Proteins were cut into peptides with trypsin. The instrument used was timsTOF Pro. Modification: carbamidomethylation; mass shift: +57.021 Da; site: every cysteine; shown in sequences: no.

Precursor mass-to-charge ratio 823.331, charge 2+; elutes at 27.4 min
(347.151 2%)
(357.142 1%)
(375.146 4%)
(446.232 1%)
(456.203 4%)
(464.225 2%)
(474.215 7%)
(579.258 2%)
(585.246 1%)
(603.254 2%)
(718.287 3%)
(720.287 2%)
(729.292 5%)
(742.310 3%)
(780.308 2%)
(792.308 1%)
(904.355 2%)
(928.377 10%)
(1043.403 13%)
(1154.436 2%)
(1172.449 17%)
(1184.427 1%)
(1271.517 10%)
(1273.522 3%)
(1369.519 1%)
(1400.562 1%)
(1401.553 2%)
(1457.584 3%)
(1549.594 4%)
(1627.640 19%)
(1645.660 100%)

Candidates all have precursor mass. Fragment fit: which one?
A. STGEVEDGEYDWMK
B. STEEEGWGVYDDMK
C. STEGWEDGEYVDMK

It's A: STGEVEDGEYDWMK.

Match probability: 99%
Assignments: 464.23 [y3 +WMK], 579.26 [y4 +D], 742.31 [y5 +Y], 928.38 [y7 +GE], 1043.40 [y8 +D], 1172.45 [y9 +E], 1271.52 [y10 +V], 1400.56 [y11 +E], 1457.58 [y12 +G], 729.29 [y12++], 375.15 [b4], 474.22 [b5 +V], 603.25 [b6 +E], 718.29 [b7 +D], 904.36 [b9 +GE], 1154.44 [y9-H2O], 720.29 [y12-H2O++], 357.14 [b4-H2O], 456.20 [b5-H2O], 585.25 [b6-H2O], 347.15 [a4], 1645.66 [prec]